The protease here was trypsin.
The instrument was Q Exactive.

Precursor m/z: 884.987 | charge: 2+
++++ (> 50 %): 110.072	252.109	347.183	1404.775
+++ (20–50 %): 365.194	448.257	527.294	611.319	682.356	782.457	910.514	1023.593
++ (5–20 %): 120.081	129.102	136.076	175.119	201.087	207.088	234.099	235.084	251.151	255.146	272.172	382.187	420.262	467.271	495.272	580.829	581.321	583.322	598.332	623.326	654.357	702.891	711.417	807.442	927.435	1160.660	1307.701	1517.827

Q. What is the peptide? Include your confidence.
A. HNLPFHLQALAPASPR
Posterior probability: 99%
Lower-ranked matches: none

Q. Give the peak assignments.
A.
| m/z | ion |
|---|---|
| 175.119 | y1 +R |
| 272.172 | y2 +P |
| 527.294 | y5 +PAS |
| 598.332 | y6 +A |
| 711.417 | y7 +L |
| 782.457 | y8 +A |
| 910.514 | y9 +Q |
| 1023.593 | y10 +L |
| 1160.660 | y11 +H |
| 580.829 | y11++ |
| 654.357 | y12++ +F |
| 1404.775 | y13 +P |
| 702.891 | y13++ |
| 252.109 | b2 +HN |
| 365.194 | b3 +L |
| 255.146 | y2-NH3 |
| 807.442 | y15-H2O++ |
| 234.099 | b2-H2O |
| 235.084 | b2-NH3 |
| 347.183 | b3-H2O |
| 251.151 | HL internal |
| 382.187 | PFH internal |
| 495.272 | LPFH internal |
| 623.326 | PFHLQ internal |
| 110.072 | Imm-H |
| 120.081 | Imm-F |

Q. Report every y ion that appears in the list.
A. y1, y2, y5, y6, y7, y8, y9, y10, y11, y12 and y13.

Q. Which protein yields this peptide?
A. RNA binding protein (NCU06684, V5ILH6), residues 189 to 204.